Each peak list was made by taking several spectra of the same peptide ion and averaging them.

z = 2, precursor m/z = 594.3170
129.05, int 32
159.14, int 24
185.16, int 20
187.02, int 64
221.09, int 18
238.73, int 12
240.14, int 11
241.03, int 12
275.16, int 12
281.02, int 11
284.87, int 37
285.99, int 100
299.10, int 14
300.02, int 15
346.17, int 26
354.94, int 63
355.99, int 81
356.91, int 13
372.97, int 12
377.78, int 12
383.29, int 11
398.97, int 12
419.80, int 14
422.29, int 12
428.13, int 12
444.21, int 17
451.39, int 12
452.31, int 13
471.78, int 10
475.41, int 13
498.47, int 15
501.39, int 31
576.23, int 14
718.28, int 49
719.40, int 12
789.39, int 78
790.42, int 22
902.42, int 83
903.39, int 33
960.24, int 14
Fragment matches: 275.16 is y2+ +KK; 346.17 is y3+ +A; 718.28 is y6+ +NEE; 789.39 is y7+ +A; 902.42 is y8+ +L; 501.39 is y9++ +V; 187.02 is b2+ +DA; 285.99 is b3+ +V; 129.05 is y1-H2O+; 159.14 is a2+; 719.40 is y6+ iso1; 790.42 is y7+ iso1; 903.39 is y8+ iso1
Candidates, best first: {"DAVLANEEAKK": 0.99}
Modifications: none
Bond coverage: 6 of 10
Residues the ladder does not order: D1-A2, N6-E8

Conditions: Sampled organism(s): Zea mays. The spectra were recorded with HCD fragmentation. Fragment masses are of low resolution, good to about 0.5 m/z.